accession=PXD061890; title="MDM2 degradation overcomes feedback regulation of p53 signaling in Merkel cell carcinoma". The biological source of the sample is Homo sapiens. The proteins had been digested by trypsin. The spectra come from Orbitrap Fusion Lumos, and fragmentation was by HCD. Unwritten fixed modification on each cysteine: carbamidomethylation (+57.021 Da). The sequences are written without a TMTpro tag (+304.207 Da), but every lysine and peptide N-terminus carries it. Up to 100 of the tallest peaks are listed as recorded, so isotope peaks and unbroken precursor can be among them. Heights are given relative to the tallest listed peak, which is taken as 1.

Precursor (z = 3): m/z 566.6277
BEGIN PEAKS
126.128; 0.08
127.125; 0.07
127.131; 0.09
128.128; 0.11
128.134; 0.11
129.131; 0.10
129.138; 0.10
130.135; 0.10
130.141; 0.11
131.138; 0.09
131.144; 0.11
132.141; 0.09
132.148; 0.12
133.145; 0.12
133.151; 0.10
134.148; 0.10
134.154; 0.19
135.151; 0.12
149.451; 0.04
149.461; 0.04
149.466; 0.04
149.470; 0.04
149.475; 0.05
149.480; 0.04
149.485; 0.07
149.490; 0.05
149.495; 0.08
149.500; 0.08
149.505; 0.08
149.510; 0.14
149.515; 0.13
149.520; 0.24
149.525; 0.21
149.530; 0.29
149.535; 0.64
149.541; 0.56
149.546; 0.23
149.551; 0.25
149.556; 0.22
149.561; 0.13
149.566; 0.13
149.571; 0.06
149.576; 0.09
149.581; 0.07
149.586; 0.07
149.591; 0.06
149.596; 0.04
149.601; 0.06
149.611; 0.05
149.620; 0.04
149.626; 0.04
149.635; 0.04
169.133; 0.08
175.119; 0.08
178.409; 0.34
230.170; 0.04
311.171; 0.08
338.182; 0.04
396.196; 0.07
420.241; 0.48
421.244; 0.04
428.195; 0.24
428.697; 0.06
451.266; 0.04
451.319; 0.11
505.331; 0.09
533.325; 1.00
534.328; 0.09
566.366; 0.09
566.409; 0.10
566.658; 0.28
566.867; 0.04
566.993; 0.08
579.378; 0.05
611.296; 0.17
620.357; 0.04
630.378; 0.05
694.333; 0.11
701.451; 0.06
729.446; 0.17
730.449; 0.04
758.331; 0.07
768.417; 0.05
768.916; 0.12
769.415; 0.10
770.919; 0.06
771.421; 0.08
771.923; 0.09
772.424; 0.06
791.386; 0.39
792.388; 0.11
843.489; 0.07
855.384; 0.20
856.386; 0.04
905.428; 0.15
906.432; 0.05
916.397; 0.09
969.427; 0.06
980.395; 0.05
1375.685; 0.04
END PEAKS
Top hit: DIPVNPM(ox)CIYR
Probability correct: 99%
Modifications: oxidation on M7
Formula: C68[13C]7H121N17[15N]2O21S2
Error: +0.7 ppm
Explained intensity: 48%
Bond coverage: 10 of 10
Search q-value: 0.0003
Species: Bos taurus
Precursor neutral mass: 1696.861 Da
Order taken from the database: none
Matched peaks:
126.128 reporter
127.125 reporter
127.131 reporter
128.128 reporter
128.134 reporter
129.131 reporter
129.138 reporter
130.135 reporter
130.141 reporter
131.138 reporter
131.144 reporter
132.141 reporter
132.148 reporter
133.145 reporter
133.151 reporter
134.148 reporter
134.154 reporter
135.151 reporter
175.119 y1
311.171 int(PVN)
338.182 y2
396.196 y6-CH4SO²⁺
420.241 b1
421.244 b1 13C
428.195 y6²⁺
428.697 y6²⁺ 13C
451.266 y3
505.331 a2
533.325 b2
534.328 b2 13C
611.296 y4
630.378 b3
694.333 y5-CH4SO
701.451 a4
729.446 b4
730.449 b4 13C
758.331 y5
791.386 y6-CH4SO
792.388 y6-CH4SO 13C
843.489 b5
855.384 y6
856.386 y6 13C
905.428 y7-CH4SO
906.432 y7-CH4SO 13C
969.427 y7